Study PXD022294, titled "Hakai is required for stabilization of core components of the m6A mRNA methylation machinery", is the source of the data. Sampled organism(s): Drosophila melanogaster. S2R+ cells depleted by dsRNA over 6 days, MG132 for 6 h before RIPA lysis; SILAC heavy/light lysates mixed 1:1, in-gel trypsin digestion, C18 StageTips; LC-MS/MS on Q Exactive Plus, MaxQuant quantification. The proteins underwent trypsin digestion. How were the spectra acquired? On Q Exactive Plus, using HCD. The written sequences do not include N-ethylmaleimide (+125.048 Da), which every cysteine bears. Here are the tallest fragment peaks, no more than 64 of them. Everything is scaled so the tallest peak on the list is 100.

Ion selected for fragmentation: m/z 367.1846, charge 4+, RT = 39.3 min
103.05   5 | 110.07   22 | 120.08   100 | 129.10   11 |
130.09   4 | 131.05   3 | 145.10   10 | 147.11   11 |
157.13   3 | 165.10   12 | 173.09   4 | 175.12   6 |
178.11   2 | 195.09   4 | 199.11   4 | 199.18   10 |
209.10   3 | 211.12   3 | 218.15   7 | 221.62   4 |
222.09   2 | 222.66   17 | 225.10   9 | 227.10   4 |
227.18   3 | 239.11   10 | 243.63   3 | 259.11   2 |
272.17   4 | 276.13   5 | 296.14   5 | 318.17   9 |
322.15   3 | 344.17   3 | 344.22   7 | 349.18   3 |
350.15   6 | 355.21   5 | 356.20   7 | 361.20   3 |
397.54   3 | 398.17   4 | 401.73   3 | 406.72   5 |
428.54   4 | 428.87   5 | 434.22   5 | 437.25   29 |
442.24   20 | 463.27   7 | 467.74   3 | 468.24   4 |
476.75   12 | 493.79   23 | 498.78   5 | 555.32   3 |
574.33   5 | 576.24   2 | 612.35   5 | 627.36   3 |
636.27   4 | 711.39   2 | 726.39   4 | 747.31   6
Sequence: FQTHPENGLSHAK (prob. 99%)
Mods: none; Precursor mass error: -1.1 ppm; Share of listed intensity explained: 56%; Backbone bonds with an ion: 9 of 12; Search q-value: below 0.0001; Residues whose order the peaks leave open: F1-Q2, T3-H4, P5-E6
Matched peaks:
110.07: immonium H
120.08: immonium F
129.10: y1-H2O
130.09: y1-NH3
147.11: y1
178.11: y3^2
199.11: int(PE-CO)
209.10: int(HA)
211.12: int(TH-CO)
218.15: y2
221.62: y4^2
225.10: int(SH)
227.10: int(PE)
239.11: int(TH)
259.11: b2-NH3
276.13: b2
296.14: int(SHA)
318.17: y9^3
355.21: y3
397.54: y11^3
398.17: int(PENG)
442.24: y4
467.74: y9-H2O^2
468.24: y9-NH3^2
476.75: y9^2
555.32: y5
612.35: y6
726.39: y7